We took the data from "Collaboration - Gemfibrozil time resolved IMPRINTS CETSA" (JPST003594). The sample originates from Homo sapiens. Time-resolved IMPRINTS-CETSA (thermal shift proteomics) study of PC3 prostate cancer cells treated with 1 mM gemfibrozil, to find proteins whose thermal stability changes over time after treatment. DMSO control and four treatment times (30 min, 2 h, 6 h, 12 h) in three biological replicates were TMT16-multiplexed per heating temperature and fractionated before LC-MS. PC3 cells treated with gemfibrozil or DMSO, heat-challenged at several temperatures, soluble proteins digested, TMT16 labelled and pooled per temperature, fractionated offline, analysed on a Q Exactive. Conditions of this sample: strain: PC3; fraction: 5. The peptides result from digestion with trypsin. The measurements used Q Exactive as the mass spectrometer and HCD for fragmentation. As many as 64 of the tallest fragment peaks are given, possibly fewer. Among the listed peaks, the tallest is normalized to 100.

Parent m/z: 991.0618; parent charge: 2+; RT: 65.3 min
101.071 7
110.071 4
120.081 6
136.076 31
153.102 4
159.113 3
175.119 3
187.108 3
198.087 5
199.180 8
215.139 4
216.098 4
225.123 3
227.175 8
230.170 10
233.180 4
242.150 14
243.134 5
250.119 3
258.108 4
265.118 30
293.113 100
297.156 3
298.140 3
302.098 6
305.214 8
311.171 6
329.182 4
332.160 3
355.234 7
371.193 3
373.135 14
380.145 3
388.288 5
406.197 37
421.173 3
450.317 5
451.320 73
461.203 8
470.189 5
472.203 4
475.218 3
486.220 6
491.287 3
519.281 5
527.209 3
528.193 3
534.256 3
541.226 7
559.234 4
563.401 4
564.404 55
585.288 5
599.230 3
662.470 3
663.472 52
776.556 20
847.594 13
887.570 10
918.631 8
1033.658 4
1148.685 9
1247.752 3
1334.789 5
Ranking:
* YEILQSVDDAAIVIK[+304.2071] (confidence 0.99)
Modifications: a TMTpro tag on K15 | Chemical formula: C84[13C]7H150N18[15N]2O28 | Monoisotopic mass: 1980.1104 Da | Backbone bonds with an ion: 13 of 14 | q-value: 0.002 | Source protein: Interleukin enhancer-binding factor 3 (ILF3, Q12906) | Residues: 144-158 | Taxon: Homo sapiens | Observed mass: 1980.109 Da
Ion assignments:
- 293.113: b2
- 451.320: y1
- 564.404: y2
- 663.472: y3
- 406.197: b3
- 136.076: immonium Y
- 265.118: a2
- 776.556: y4
- 242.150: internal-LQ
- 373.135: internal-DDAA
- 847.594: y5
- 1148.685: y8
- 227.175: internal-IL
- 918.631: y6
- 305.214: intact tag
- 199.180: internal-IL-CO
- 101.071: immonium Q
- 355.234: internal-ILQ
- 302.098: internal-DDA
- 311.171: internal-LQS-H2O
- 243.134: internal-EI
- 198.087: internal-QS-H2O
- 1334.789: y10
- 519.281: b4
- 1033.658: y7
- 216.098: internal-QS
- 258.108: internal-DAA
- 215.139: internal-EI-CO
- 329.182: internal-LQS
- 371.193: internal-DAAI
- 491.287: a4
- 225.123: internal-EI-H2O
- 1247.752: y9
- 187.108: internal-SV
- 159.113: internal-SV-CO